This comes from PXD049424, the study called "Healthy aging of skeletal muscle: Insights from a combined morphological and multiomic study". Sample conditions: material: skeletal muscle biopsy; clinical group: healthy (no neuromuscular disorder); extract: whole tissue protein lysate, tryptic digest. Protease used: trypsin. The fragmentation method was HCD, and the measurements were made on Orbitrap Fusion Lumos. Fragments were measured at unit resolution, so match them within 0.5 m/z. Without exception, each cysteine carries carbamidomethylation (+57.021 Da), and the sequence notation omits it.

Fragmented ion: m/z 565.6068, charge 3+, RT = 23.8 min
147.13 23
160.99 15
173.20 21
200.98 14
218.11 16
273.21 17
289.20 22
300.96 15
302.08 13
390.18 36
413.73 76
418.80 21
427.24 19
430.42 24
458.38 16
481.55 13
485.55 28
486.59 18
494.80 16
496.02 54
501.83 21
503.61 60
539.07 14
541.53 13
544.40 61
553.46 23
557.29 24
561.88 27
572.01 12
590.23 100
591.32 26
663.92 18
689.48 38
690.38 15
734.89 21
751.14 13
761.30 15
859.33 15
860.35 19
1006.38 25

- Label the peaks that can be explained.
  147.13 is y1 +K, 218.11 is y2 +A, 289.20 is y3 +A, 390.18 is y4 +T, 689.48 is y7 +VSI, 418.80 is y8^2 +M[Oxidation], 590.23 is b5, 859.33 is b8 +PGD, 430.42 is b8^2, 1006.38 is b9 +M[Oxidation], 503.61 is b9^2, 494.80 is b9-H2O^2, 544.40 is b10-H2O^2 or y11-H2O^2, 553.46 is y11^2 or b10^2, 591.32 is b5 isotope, 690.38 is y7 isotope

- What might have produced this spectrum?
  TSYHTPGDM[Oxidation]VSITAAK
P(correct): 0.99

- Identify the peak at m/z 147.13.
  The peak at m/z 147.13 is the ion y1, which here means the last residue (K), charge 1+.

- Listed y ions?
  y1, y2, y3, y4, y7 and y8.

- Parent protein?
  Nebulin (NEB, P20929), residues 1379 to 1394.

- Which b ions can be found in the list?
  b5, b8 and b9.